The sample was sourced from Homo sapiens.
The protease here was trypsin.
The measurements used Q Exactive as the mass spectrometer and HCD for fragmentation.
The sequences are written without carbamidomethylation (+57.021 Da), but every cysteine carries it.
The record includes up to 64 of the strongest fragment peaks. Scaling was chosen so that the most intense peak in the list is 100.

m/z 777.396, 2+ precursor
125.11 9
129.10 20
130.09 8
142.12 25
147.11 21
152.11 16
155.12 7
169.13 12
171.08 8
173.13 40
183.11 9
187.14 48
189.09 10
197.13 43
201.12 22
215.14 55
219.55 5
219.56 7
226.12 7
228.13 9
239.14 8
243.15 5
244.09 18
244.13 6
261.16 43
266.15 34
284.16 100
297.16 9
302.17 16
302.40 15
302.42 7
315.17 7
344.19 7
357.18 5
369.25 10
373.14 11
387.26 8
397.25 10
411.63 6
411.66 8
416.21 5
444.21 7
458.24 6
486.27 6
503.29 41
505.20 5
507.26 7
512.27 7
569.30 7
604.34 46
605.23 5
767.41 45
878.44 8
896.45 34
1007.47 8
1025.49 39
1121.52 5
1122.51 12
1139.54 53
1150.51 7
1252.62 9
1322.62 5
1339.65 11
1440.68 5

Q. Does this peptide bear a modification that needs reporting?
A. Yes, it has a diglycine remnant of ubiquitin on K10.

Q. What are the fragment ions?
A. y1 +K = 147.11, y2 +N = 261.16, y3 +K[+114.0429] = 503.29, y4 +T = 604.34, y5 +Y = 767.41, y6 +E = 896.45, y7 +E = 1025.49, y8 +N = 1139.54, y9 +L = 1252.62, y10 +S = 1339.65, b2 +LT = 215.14, b3 +S = 302.17, y1-H2O = 129.10, y1-NH3 = 130.09, y2-H2O = 243.15, y2-NH3 = 244.13, y3-NH3 = 486.27, y6-H2O = 878.44, y7-H2O = 1007.47, y8-H2O = 1121.52, y8-NH3 = 1122.51, y10-NH3 = 1322.62, b2-H2O = 197.13, b3-H2O = 284.16, b4-H2O = 397.25, b5-NH3 = 512.27, a2 = 187.14, internal TS-H2O = 171.08, internal SL-CO = 173.13, internal SL-H2O = 183.11, internal TS = 189.09, internal SL = 201.12, internal LN = 228.13, internal NE = 244.09, internal SLN-H2O = 297.16, internal SLN = 315.17, internal TK[+114.0429] = 344.19, internal LNE = 357.18, internal NEE = 373.14, internal TSLN = 416.21, internal SLNE = 444.21, internal TK[+114.0429]N = 458.24, internal YTK[+114.0429] = 507.26

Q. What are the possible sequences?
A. LTSLNEEYTK[+114.0429]NK, high

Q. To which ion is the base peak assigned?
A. m/z 284.16, ion b3-H2O, the first 3 residues (LTS), charge 1+ after loss of water.

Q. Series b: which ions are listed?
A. b2 and b3.

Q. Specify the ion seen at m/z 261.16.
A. The annotation at m/z 261.16 is y2, which stands for the last 2 residues (NK), charge 1+.